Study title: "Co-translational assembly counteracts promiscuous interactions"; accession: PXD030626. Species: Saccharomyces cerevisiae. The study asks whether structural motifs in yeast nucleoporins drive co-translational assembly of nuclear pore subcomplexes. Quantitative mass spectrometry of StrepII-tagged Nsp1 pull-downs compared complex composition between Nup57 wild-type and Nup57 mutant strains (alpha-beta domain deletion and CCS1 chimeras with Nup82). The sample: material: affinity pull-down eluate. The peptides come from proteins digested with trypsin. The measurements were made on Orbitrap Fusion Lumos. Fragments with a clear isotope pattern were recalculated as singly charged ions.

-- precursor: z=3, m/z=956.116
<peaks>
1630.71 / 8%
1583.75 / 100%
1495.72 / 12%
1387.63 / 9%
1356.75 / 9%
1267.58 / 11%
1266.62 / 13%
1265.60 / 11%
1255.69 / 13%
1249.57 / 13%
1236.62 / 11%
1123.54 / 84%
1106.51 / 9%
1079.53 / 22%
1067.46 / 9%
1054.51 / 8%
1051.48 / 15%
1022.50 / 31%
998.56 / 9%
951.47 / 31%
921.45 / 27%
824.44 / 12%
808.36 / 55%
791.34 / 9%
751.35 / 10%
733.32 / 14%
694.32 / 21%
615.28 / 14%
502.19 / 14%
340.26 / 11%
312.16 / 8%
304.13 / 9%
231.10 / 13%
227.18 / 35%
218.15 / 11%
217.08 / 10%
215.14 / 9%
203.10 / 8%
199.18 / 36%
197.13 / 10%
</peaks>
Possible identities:
  TETSDEKEFSISEFITTINGSSNMAK - 0.90
Modifications: none
Elemental formula: C121H192N30O48S
Calculated monoisotopic mass: 2865.3226 Da
Backbone bonds with an ion: 11 of 25
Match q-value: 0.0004
Protein: Post-transcriptional regulator MKT1 (MKT1, P40850)
Organism: Saccharomyces cerevisiae
Residues whose order the peaks leave open: T1-E2, T3-K7, E8-F9, S10-I11, S12-F14, G20-M24, A25-K26
Peak annotations: 197.13 internal-IT-18, 203.10 a2, 215.14 internal-IT, 217.08 internal-SE, 218.15 y2, 231.10 b2, 694.32 y7, 733.32 b13-18^2, 791.34 b7, 808.36 y8, 921.45 y9, 1022.50 y10, 1067.46 b9, 1106.51 y11-17, 1123.54 y11, 1236.62 y12, 1249.57 b11-18, 1267.58 b11, 1495.72 y14-17, 1630.71 b14